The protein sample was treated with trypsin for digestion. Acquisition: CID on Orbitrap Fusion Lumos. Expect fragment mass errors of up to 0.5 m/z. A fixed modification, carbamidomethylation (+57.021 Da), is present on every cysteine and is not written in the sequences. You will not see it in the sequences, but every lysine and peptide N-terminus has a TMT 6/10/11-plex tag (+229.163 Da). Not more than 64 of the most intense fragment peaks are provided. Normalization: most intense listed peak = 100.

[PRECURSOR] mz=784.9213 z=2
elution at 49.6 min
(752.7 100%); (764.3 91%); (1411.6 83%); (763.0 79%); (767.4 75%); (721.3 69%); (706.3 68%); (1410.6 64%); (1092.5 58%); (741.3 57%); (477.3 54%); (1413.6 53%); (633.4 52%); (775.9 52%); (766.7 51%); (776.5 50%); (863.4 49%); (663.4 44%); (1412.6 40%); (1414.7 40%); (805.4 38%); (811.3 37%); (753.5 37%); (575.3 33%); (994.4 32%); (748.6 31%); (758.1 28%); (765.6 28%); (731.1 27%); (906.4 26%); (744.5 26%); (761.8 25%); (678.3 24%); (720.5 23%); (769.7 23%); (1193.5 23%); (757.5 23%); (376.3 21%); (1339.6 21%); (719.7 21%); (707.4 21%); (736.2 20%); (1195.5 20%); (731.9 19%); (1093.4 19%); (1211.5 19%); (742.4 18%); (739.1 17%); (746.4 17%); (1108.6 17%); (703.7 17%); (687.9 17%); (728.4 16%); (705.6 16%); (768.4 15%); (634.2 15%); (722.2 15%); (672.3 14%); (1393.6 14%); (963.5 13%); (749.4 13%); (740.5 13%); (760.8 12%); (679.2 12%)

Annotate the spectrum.
764.3: y5
706.3: b5
1092.5: b9
477.3: y2
775.9: parent-H2O++
863.4: y6
663.4: y4
805.4: b6
575.3: b4
994.4: y7
906.4: b7
678.3: a5
1193.5: b10
376.3: y1
707.4: b5 M+1
1195.5: y9
1093.4: b9 M+1
746.4: y5-H2O
1108.6: y8
963.5: b8

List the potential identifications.
GSSNMVTGETK (confidence 99%)

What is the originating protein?
Synaptic vesicle membrane protein VAT-1 homolog-like (Vat1l, Q80TB8), residues 274 to 284; the same sequence is also encoded elsewhere (other genes: 1).

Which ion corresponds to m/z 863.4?
For m/z 863.4, the assignment is y6: the last 6 residues (VTGETK), charge 1+.